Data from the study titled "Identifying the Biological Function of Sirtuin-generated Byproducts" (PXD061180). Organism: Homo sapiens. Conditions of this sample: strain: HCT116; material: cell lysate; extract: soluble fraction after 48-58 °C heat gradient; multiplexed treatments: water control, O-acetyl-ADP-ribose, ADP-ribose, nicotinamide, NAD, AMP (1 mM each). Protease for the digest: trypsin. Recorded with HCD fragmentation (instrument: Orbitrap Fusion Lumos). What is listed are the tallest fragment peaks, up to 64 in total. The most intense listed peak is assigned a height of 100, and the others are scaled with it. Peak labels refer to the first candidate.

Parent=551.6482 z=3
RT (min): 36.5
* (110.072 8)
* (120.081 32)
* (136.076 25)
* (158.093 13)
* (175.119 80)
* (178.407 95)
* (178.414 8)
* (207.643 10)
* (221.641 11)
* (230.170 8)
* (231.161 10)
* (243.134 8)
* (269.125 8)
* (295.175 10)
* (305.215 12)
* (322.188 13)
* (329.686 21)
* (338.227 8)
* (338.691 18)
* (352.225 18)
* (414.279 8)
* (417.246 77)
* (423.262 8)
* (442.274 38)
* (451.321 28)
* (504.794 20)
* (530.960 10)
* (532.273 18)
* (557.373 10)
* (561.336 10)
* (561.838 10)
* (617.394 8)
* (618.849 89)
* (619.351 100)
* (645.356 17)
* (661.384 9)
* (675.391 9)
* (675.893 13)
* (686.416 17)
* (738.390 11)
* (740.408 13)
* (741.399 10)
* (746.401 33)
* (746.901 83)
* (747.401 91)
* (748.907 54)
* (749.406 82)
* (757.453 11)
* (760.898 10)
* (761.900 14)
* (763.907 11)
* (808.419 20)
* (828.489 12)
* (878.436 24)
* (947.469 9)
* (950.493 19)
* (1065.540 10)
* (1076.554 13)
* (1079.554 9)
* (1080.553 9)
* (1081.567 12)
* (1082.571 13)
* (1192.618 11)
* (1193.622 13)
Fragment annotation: immonium Y at 136.08; y1-17 at 158.09; y1 at 175.12; b1^2 at 231.16; intact tag at 305.22; b3^2 at 352.23; y3 at 417.25; b5^2 at 423.26; b6^2 at 504.79; y4 at 532.27; b2-17 at 557.37; b7^2 at 561.34; b7^2 M+1 at 561.84; b8^2 at 618.85; b8^2 M+1 at 619.35; y5 at 645.36; b9^2 at 675.39; b9^2 M+1 at 675.89; b3-17 at 686.42; b4-17 at 757.45; y6 at 808.42; b5-17 at 828.49; y8 at 950.49; y10 at 1192.62; y10 M+1 at 1193.62
Likeliest peptide: [+304.2071]-RLEAAYLDLQ[+0.9840]R
Probability: 0.99
Mods: a TMTpro tag on the N-terminus and deamidation on Q10
Molecular formula: C67[13C]7H122N18[15N]2O22
Calculated monoisotopic mass: 1651.9218 Da
Mass error: +0.6 ppm
Intensity explained: 43%
Backbone bonds with an ion: 8 of 10
Source protein: Tubulin-specific chaperone A (TBCA, O75347)
Protein positions: 70-80
Measured neutral mass: 1651.923 Da
Residues whose order the peaks leave open: L2-E3